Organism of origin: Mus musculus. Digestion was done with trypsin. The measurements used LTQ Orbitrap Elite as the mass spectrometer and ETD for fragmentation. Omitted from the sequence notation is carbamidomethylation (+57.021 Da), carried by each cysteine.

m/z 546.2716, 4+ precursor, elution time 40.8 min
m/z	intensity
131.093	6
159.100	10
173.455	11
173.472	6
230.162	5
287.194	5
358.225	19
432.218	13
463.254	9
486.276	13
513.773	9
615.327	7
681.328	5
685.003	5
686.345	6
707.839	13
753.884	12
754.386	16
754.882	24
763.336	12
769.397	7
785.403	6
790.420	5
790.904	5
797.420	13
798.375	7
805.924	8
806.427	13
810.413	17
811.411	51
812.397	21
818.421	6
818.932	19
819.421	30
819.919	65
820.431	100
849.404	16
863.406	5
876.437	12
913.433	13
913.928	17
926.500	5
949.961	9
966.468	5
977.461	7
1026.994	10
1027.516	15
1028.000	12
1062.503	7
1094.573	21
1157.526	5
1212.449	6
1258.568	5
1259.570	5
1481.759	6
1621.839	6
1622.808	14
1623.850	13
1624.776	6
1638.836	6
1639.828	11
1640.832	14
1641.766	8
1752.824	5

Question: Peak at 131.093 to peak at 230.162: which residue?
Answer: The spacing comes out at 99.069. That corresponds to valine (V), residue mass 99.068.

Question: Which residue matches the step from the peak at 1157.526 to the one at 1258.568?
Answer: A difference of 101.042 is observed; it matches threonine (T), residue mass 101.048.

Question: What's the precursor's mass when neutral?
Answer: That works out to 2181.057 Da: (m/z − 1.00728) × 4.

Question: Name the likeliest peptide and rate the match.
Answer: NNVSM[Oxidation]PSVASHTRGPEQQVK - 99%

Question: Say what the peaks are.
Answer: 131.093 (z1); 230.162 (z2); 358.225 (z3); 486.276 (z4); 615.327 (z5); 769.397 (z7); 463.254 (z8++); 513.773 (z9++); 754.386 (z14++); 876.437 (z16++); 432.218 (c4); 763.336 (c7); 1157.526 (c11); 1258.568 (c12); 707.839 (c13++); 849.404 (c16++); 913.433 (c17++); 977.461 (c18++); 1026.994 (c19++); 685.003 (c19+++); 926.500 (z8+H); 754.882 (z14++ M+1); 913.928 (c17++ M+1); 1259.570 (c12 M+1)

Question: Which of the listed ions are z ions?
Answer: z1, z2, z3, z4, z5, z7, z8, z9, z14 and z16.

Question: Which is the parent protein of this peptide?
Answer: Kalirin (Kalrn, A2CG49), residues 1056 to 1075.